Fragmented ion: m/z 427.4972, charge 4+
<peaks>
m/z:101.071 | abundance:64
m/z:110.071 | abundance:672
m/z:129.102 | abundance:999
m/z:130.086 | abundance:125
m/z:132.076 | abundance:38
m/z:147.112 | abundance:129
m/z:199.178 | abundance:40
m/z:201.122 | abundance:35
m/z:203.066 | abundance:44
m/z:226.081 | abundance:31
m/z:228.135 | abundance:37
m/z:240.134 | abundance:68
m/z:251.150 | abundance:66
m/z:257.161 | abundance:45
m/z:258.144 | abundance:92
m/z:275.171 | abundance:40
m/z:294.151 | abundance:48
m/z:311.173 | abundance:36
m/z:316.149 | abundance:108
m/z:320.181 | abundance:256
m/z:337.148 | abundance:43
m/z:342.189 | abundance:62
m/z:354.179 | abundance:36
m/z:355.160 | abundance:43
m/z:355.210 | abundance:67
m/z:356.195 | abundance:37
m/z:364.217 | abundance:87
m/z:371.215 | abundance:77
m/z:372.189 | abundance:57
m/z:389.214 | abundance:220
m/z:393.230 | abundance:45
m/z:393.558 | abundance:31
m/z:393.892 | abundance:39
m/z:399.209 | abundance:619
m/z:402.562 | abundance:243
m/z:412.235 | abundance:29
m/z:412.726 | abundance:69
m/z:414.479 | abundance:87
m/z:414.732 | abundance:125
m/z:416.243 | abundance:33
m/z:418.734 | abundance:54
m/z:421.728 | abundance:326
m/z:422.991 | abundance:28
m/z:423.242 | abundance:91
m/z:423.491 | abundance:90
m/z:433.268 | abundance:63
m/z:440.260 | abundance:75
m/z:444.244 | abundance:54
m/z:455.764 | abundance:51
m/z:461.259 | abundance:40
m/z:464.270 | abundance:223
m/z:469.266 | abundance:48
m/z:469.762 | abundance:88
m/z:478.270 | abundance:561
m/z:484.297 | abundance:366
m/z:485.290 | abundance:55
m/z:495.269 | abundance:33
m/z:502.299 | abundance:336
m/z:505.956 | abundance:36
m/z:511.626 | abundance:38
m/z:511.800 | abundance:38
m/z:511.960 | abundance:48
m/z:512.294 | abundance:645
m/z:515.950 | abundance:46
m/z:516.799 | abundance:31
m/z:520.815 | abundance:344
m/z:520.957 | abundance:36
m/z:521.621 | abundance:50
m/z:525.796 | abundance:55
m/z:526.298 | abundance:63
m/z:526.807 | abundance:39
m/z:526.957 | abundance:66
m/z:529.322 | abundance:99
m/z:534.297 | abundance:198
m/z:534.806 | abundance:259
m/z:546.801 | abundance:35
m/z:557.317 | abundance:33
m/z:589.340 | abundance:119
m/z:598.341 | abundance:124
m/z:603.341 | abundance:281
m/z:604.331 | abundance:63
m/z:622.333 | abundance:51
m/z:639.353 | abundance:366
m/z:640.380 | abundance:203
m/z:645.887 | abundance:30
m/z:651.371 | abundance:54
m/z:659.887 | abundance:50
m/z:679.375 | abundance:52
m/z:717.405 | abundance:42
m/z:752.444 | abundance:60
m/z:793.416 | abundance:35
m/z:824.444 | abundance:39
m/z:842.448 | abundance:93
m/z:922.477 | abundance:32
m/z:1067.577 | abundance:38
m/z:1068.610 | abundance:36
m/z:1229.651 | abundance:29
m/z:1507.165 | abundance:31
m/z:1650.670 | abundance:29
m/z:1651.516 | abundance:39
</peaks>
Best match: RANGLKSDLIHINQK
Estimated confidence: 99%
Not ruled out: none in contention
PTMs: none; Theoretical neutral mass: 1705.9588 Da; Mass error: +0.6 ppm; Bond coverage: 12 of 14; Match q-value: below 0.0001; Protein match: Peptidoglycan-binding LysM (Amuc_0821, B2UQB9); Location: 143-157; Observed mass: 1705.960 Da; Order not shown by the fragments: R1-N3
Labelled peaks: 101.071: immonium Q | 110.071: immonium H | 129.102: y1-H2O | 130.086: y1-NH3 | 147.112: y1 | 203.066: int(SD) | 228.135: int(IN) | 251.150: int(IH) | 257.161: y2-H2O | 258.144: y2-NH3 | 275.171: y2 | 316.149: int(SDL) | 320.181: y5(2+) | 342.189: b3 | 355.210: b7-H2O(2+) | 356.195: int(INQ) | 364.217: b7(2+) | 371.215: a4 | 372.189: y3-NH3 | 389.214: y3 | 399.209: b4 | 402.562: b11(3+) | 412.726: b8-H2O(2+) | 421.728: b8(2+) | 422.991: precursor-H2O(4+) | 423.242: precursor-NH3(4+) | 423.491: precursor-NH3(4+) 13C | 433.268: y7(2+) | 440.260: b12(3+) | 444.244: int(LKSD) | 469.266: b9-H2O(2+) | 469.762: b9-NH3(2+) | 478.270: b9(2+) | 484.297: a5 | 495.269: b5-NH3 | 502.299: y4 | 512.294: b5 | 520.957: b14(3+) | 526.298: b10-NH3(2+) | 534.297: y9(2+) | 534.806: b10(2+) | 589.340: y10-H2O(2+) | 598.341: y10(2+) | 603.341: b11(2+) | 622.333: y5-NH3 | 639.353: y5 | 640.380: b6 | 645.887: y11-H2O(2+) | 651.371: b12-NH3(2+) | 659.887: b12(2+) | 752.444: y6 | 824.444: b8-H2O | 842.448: b8 | 1067.577: y9 | 1068.610: b10

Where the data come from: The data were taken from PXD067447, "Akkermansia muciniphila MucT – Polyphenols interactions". Material from Akkermansia muciniphila ATCC BAA-835 was analysed. The sample: strain: MucT (ATCC BAA-835); material: cells; medium: basal medium; treatment: vehicle control; time: 12 h. Proteins were cut into peptides with trypsin. Measured on Orbitrap Exploris 480 (HCD).